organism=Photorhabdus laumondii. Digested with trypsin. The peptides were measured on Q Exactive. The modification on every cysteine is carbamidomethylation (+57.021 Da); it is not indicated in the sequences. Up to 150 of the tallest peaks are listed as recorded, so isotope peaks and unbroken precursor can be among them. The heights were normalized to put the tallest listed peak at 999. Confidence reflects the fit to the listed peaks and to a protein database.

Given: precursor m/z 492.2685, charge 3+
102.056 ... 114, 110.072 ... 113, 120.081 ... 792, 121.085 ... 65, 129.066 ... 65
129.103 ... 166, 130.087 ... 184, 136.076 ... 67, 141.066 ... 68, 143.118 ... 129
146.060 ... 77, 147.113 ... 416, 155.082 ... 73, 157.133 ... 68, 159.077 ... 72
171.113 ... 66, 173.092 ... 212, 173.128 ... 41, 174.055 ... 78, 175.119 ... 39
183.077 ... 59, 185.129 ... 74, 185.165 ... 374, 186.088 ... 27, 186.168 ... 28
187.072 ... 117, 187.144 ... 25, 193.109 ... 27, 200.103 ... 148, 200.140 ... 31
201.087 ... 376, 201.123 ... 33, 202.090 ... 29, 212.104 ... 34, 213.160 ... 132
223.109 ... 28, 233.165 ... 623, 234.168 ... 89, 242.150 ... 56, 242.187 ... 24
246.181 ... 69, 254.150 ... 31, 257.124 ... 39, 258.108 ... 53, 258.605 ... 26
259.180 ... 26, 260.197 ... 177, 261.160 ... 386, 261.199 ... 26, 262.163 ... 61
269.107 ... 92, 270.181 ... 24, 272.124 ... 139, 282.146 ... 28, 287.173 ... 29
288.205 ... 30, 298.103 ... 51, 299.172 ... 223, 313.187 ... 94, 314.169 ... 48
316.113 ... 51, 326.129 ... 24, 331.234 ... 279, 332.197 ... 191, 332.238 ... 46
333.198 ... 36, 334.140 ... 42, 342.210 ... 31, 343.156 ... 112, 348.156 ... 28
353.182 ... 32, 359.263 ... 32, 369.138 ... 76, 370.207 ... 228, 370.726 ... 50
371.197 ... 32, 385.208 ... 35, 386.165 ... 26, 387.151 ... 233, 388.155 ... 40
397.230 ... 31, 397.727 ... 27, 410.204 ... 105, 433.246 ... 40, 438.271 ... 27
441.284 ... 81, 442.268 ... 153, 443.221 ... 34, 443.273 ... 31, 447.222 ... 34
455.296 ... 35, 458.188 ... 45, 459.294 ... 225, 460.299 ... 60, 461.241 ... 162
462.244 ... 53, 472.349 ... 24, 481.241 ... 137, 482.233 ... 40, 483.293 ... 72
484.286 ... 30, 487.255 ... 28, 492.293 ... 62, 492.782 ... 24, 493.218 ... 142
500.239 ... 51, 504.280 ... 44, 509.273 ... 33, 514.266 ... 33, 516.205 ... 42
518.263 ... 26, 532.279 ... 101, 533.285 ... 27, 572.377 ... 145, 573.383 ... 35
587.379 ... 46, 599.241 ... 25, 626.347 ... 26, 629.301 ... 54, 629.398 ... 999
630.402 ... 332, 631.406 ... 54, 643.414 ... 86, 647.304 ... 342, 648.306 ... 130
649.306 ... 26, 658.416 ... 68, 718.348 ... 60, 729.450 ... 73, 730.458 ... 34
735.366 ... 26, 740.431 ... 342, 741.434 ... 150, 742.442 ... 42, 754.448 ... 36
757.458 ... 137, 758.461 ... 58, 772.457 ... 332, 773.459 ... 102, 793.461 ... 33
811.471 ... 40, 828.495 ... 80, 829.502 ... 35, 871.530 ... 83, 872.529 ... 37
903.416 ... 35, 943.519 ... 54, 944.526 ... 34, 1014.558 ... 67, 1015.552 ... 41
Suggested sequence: FLAEADAQGLQALK
How sure: very strong
Lower-ranked matches: none close
Mods: none
Formula: C66H107N17O21
Bond coverage: 12 of 13
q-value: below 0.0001
Protein match: Phosphoserine aminotransferase (serC, Q7N6D6)
Organism: Photorhabdus laumondii
Order not fixed by the main ion series: F1-L2
Matched peaks: 102.056 (imm. E), 120.081 (imm. F), 121.085 (imm. F 13C), 129.103 (y1-H2O), 130.087 (y1-NH3), 143.118 (GL-CO internal), 147.113 (y1), 157.133 (LA-CO internal), 159.077 (AD-CO internal), 171.113 (GL internal), 173.092 (AE-CO internal), 183.077 (AE-H2O internal), 185.129 (LA internal), 186.088 (QG internal), 187.072 (AD internal), 200.103 (AQ internal), 201.087 (AE internal), 202.090 (AE internal 13C), 233.165 (a2), 234.168 (a2 13C), 242.150 (LQ internal), 242.187 (y2-H2O), 257.124 (AQG internal), 258.108 (ADA internal), 260.197 (y2), 261.160 (b2), 261.199 (y2 13C), 262.163 (b2 13C), 272.124 (AEA internal), 298.103 (EAD-H2O internal), 299.172 (QGL internal), 313.187 (LQA internal), 314.169 (LAE internal), 316.113 (EAD internal), 331.234 (y3), 332.197 (b3), 332.238 (y3 13C), 333.198 (b3 13C), 370.207 (AQGL internal), 385.208 (LAEA internal), 386.165 (ADAQ internal), 387.151 (AEAD internal), 388.155 (AEAD internal 13C), 433.246 (a4), 441.284 (y4-H2O), 442.268 (y4-NH3), 443.273 (y4-NH3 13C), 459.294 (y4), 460.299 (y4 13C), 461.241 (b4), 462.244 (b4 13C), 504.280 (a5), 514.266 (b5-H2O), 532.279 (b5), 533.285 (b5 13C), 572.377 (y5), 573.383 (y5 13C), 629.398 (y6), 630.402 (y6 13C), 631.406 (y6 13C2), 647.304 (b6), 648.306 (b6 13C), 649.306 (b6 13C2), 718.348 (b7), 740.431 (y7-NH3), 741.434 (y7-NH3 13C), 742.442 (y7-NH3 13C2), 757.458 (y7), 758.461 (y7 13C), 811.471 (y8-NH3), 828.495 (y8), 829.502 (y8 13C), 903.416 (b9), 943.519 (y9), 944.526 (y9 13C), 1014.558 (y10), 1015.552 (y10 13C)